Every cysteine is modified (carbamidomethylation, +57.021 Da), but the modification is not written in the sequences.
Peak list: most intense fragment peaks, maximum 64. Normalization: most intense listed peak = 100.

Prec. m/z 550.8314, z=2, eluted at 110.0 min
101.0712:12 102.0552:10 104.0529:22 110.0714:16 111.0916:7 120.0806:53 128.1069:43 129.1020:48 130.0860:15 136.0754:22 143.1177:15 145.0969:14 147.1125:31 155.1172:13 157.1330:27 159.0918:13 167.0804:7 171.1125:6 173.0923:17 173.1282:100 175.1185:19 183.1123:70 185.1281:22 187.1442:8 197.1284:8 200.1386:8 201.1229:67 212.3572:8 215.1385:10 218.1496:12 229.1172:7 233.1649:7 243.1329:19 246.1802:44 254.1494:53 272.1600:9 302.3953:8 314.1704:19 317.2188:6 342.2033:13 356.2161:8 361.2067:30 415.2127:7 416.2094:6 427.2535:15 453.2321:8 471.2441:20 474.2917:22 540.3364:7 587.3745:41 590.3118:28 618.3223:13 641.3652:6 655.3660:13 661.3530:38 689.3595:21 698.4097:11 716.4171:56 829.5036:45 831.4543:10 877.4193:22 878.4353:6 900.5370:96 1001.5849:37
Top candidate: VTALELLDVK (0.99)
Molecular formula: C50H89N11O16
Precursor error: -0.6 ppm
Intensity explained: 67%
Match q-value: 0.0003
Precursor neutral mass: 1099.648 Da
Fragment ions: 102.0552: imm(E), 129.1020: y(1)-18, 130.0860: y(1)-17, 145.0969: internal TA-28, 147.1125: y(1), 157.1330: internal AL-28, 173.0923: internal TA, 173.1282: a(2), 183.1123: b(2)-18, 185.1281: internal AL, 201.1229: b(2), 215.1385: internal LE-28, 229.1172: internal LD, 243.1329: internal LE, 246.1802: y(2), 254.1494: b(3)-18, 272.1600: b(3), 314.1704: internal ALE, 342.2033: internal LLD, 356.2161: internal LEL, 361.2067: y(3), 415.2127: internal TALE, 427.2535: internal ALEL, 471.2441: internal ELLD, 474.2917: y(4), 587.3745: y(5), 698.4097: y(6)-18, 716.4171: y(6), 829.5036: y(7), 900.5370: y(8), 1001.5849: y(9)

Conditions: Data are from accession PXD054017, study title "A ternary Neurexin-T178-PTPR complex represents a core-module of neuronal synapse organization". Species listed for the study: Mus musculus and Rattus norvegicus. Experimental condition: material: brain membrane fraction; treatment: none (input membranes); method: Q Exactive HF-X, HCD top25. Enzyme used for proteolysis: trypsin. Fragmented using HCD.